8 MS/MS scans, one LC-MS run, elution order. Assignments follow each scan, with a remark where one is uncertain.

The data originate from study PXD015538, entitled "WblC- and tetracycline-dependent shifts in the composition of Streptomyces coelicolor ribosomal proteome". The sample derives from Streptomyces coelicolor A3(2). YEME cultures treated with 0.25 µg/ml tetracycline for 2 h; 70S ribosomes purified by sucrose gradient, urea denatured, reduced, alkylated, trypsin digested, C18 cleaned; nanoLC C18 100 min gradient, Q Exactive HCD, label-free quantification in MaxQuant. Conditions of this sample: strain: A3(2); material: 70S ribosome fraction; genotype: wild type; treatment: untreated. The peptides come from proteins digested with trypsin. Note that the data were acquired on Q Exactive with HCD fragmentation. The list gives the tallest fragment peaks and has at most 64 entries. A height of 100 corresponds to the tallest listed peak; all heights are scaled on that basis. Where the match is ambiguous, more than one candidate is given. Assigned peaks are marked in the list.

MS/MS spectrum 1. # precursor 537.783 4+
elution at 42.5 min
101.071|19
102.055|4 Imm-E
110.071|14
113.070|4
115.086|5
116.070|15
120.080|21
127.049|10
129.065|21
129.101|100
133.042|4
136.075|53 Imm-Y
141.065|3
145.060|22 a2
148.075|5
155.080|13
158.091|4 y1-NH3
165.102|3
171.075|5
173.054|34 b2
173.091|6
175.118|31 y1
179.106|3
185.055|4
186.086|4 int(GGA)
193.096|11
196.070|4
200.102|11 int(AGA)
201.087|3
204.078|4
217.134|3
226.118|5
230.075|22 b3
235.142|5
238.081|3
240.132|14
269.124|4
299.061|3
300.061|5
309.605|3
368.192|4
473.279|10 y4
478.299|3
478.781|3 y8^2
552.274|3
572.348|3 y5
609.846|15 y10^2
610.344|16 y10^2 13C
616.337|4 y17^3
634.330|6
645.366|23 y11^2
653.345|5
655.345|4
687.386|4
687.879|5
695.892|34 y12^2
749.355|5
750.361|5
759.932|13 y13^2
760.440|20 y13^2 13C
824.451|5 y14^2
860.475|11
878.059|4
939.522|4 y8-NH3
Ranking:
1. DGGAGAAEKTAYVERVVAINR isolated at M+1 (99%)
Modifications: none
Protein match: Small ribosomal subunit protein uS5 (rpsE, P46790)
Position in protein: 23-43
Residues whose order the peaks leave open: D1-G2, G5-A7, Y12-V13, E14-V16, A18-N20

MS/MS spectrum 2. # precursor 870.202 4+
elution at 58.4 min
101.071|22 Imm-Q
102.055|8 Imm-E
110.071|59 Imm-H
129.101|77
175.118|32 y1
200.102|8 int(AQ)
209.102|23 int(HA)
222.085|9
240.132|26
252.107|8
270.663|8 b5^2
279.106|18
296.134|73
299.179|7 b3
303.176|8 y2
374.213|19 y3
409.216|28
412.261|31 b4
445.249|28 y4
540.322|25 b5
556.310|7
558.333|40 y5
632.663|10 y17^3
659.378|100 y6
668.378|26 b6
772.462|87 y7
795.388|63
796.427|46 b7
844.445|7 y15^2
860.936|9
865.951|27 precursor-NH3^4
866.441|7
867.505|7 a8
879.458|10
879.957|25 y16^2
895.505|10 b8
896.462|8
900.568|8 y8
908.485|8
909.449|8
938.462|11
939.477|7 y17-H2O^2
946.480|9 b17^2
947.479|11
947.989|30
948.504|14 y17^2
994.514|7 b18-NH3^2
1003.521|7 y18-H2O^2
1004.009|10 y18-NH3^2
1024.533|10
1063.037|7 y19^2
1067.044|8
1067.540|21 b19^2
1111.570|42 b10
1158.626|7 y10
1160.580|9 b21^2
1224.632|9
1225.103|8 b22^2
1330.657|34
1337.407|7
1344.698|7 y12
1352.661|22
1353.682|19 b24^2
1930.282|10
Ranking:
1. RAALQQQVTDLETQHATLQ[+0.9840]GEEEKLTLAAQR (75%)
2. RAALQQQVTDLETQ[+0.9840]HATLQGEEEKLTLAAQR (15%)
Same sequence; the site is what is uncertain.
Protein match: PspA/IM30 family protein (SCO2168, Q9S2R8)
Position in protein: 86-116

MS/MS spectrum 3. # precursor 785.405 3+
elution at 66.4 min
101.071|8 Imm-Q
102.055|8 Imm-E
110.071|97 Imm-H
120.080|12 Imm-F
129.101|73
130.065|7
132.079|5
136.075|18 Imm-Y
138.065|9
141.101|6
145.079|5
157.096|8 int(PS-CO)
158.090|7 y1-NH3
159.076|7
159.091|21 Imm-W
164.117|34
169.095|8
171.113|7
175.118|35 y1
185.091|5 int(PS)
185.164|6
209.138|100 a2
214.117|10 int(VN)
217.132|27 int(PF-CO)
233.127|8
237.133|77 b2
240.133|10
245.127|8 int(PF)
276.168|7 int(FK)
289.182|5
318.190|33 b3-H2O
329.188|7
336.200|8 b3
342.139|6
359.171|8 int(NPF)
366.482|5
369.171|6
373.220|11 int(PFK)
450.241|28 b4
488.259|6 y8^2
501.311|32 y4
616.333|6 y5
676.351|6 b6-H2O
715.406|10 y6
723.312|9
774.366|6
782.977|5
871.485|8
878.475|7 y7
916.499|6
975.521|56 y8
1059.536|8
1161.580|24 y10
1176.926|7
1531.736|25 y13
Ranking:
1. HVVNPFKPSWGEPYVDQVVR isolated at M+1 (99%)
Modifications: none
Protein match: Phosphoglycerate mutase (SCO4470, Q9F2R9)
Position in protein: 119-138
Residues whose order the peaks leave open: H1-V2, P5-K7, P8-W10, G11-E12, Q17-V19

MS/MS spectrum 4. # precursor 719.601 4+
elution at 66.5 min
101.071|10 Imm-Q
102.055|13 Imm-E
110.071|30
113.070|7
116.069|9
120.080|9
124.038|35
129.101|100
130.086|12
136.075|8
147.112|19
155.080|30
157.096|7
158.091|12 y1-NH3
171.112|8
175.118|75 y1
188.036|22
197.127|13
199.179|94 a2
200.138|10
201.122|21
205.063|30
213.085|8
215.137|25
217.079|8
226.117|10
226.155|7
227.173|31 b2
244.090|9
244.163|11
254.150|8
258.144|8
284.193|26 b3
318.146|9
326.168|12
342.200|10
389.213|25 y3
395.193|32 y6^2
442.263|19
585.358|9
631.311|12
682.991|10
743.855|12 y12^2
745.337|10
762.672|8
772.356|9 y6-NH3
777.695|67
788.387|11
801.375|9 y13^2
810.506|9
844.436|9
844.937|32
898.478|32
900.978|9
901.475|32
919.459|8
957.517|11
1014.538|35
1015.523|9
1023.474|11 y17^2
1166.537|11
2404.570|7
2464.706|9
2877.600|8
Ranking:
1. LLGMLPGM[+15.9949]GQMKDQINNLDERDVDR isolated at M+1 (45%)
2. LLGM[+15.9949]LPGMGQMKDQINNLDERDVDR isolated at M+1 (25%)
3. LLGMLP[+15.9949]GMGQMKDQINNLDERDVDR isolated at M+1 (15%)
4. other (15%)
Same sequence; the site is what is uncertain.
Protein match: Signal recognition particle protein (ffh, O69874)
Position in protein: 388-412

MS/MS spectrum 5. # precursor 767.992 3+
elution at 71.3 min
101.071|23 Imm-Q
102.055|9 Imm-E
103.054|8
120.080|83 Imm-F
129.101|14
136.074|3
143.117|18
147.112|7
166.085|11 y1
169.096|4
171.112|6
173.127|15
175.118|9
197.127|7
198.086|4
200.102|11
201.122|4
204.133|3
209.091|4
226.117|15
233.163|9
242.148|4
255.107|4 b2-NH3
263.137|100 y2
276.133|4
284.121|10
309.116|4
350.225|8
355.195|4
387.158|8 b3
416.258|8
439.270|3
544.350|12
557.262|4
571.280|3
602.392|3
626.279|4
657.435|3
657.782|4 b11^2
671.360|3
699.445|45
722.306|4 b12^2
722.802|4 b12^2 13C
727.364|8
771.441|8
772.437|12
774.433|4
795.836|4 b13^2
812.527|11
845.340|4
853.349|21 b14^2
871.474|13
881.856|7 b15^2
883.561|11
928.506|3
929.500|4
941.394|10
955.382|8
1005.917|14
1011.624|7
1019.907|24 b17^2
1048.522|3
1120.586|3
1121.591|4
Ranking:
1. DRDAERDEAQQEFDGFEPF isolated at M+1 (99%)
Modifications: none
Protein match: GTPase Obg (obg, P95722)
Position in protein: 460-478
Residues whose order the peaks leave open: D1-D3, A4-Q11, F16-E17

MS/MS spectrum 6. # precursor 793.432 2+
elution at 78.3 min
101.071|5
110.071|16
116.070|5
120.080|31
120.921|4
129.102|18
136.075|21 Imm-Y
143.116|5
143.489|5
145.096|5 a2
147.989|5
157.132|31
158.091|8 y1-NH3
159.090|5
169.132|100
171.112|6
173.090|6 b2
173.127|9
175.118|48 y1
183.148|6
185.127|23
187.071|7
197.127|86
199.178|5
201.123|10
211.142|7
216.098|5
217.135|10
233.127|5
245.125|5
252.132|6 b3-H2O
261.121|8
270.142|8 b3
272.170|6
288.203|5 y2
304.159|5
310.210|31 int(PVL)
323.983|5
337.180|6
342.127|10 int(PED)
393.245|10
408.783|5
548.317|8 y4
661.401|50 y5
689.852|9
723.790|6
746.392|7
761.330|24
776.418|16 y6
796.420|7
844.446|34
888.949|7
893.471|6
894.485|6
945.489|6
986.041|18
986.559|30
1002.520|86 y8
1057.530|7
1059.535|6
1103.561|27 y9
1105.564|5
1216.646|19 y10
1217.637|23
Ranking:
1. TAPVLTPEDLPYLR isolated at M+1 (99%)
Modifications: none
Protein match: Integral membrane regulatory protein (SCO3033, Q9KZL1)
Position in protein: 97-110
Residues whose order the peaks leave open: T1-A2, P7-E8, P11-Y12

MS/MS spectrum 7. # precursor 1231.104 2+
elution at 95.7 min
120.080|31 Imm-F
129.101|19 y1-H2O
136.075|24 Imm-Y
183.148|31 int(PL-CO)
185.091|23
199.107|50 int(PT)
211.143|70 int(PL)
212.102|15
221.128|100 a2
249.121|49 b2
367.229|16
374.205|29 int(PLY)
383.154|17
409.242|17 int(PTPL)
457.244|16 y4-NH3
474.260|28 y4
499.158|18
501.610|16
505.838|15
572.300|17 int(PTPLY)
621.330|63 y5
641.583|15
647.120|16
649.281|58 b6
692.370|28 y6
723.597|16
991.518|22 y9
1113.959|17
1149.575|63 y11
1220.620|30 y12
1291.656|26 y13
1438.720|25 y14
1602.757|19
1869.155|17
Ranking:
1. TFSDPTPLYFAAGTADLAFQQAK isolated at M+1 (90%)
Modifications: none
Protein match: Heparin-binding hemagglutinin (SCO4199, Q9FCH0)
Position in protein: 10-32
Residues whose order the peaks leave open: T1-F2, S3-T6, P7-Y9, G13-T14, A15-L17, Q20-K23

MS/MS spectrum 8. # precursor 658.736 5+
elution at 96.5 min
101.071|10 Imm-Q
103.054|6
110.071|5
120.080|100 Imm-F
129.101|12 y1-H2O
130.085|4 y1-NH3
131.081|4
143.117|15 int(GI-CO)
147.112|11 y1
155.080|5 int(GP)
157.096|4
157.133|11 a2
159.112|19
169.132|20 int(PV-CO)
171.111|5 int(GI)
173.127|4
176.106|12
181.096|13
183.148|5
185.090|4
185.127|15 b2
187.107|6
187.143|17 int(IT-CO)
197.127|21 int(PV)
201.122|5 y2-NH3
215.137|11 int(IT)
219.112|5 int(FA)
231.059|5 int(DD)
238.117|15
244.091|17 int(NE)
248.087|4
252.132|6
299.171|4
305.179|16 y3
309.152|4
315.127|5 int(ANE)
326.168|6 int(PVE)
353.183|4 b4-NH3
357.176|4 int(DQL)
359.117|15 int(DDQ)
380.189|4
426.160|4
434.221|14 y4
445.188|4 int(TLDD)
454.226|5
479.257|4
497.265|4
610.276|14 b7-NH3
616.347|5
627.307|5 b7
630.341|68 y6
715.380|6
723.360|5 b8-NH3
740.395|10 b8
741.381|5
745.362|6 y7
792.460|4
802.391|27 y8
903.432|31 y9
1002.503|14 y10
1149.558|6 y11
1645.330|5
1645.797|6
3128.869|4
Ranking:
1. IAANEAGITLDDQLFAGPTAVAFVTGDPVESAK isolated at M+1 (90%)
Modifications: none
Protein match: Large ribosomal subunit protein uL10 (rplJ, P41103)
Position in protein: 59-91
Residues whose order the peaks leave open: I1-A2, A3-G7, T9-A22, P28-V29, S31-A32